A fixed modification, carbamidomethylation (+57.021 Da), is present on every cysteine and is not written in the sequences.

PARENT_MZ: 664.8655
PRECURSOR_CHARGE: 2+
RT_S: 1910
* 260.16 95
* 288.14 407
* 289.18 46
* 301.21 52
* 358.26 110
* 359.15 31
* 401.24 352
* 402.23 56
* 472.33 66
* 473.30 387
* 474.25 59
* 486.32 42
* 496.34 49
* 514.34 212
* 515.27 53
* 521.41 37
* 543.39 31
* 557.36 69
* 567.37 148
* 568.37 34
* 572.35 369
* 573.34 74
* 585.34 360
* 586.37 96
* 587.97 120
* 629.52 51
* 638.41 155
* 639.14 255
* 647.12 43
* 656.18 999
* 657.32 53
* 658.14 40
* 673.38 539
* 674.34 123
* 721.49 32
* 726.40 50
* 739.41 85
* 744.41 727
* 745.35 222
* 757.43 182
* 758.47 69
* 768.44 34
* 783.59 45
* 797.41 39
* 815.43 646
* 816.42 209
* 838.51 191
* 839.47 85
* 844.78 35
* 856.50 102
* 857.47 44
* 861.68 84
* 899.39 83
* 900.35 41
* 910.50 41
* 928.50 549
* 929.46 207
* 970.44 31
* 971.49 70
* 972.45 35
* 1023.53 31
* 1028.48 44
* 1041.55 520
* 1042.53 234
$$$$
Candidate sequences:
1. TWILAATVDGGPK: 0.99
Modifications: none
Monoisotopic mass: 1327.7136 Da
Bond coverage: 9 of 12
Protein match: Pyridoxamine 5'-phosphate oxidase (B2M23_18585, A0AAC9QXM5)
Protein positions: 63-75
Precursor neutral mass: 1327.716 Da
Assignments: a2 at 260.16; b2 at 288.14; y3 at 301.21; y4 at 358.26; y4 iso1 at 359.15; b3 at 401.24; b3 iso1 at 402.23; y5 at 473.30; y5 iso1 at 474.25; a4 at 486.32; b4-H2O at 496.34; b4 at 514.34; b4 iso1 at 515.27; y11^2+ at 521.41; a5 at 557.36; b5-H2O at 567.37; y6 at 572.35; y6 iso1 at 573.34; b5 at 585.34; b5 iso1 at 586.37; b6-H2O at 638.41; precursor-H2O^2+ at 656.18; y7 at 673.38; y7 iso1 at 674.34; y8-H2O at 726.40; b7-H2O at 739.41; y8 at 744.41; y8 iso1 at 745.35; b7 at 757.43; b7 iso1 at 758.47; y9-H2O at 797.41; y9 at 815.43; y9 iso1 at 816.42; b8-H2O at 838.51; b8-H2O iso1 at 839.47; b8 at 856.50; b8 iso1 at 857.47; y10-H2O at 910.50; y10 at 928.50; y10 iso1 at 929.46; b9 at 971.49; b9 iso1 at 972.45; y11-H2O at 1023.53; b10 at 1028.48; y11 at 1041.55; y11 iso1 at 1042.53

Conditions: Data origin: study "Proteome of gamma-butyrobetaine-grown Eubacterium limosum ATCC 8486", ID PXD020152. Organism of origin: Eubacterium limosum. Sample conditions: strain: ATCC 8486; genome: CP019962.1; material: cells; treatment: gamma-butyrobetaine as growth substrate; dose: 50 mM; medium: defined anaerobic low salt medium. The sample was digested using trypsin. The instrument in this experiment was Orbitrap Fusion. Fragments were measured at unit resolution, so match them within 0.5 m/z.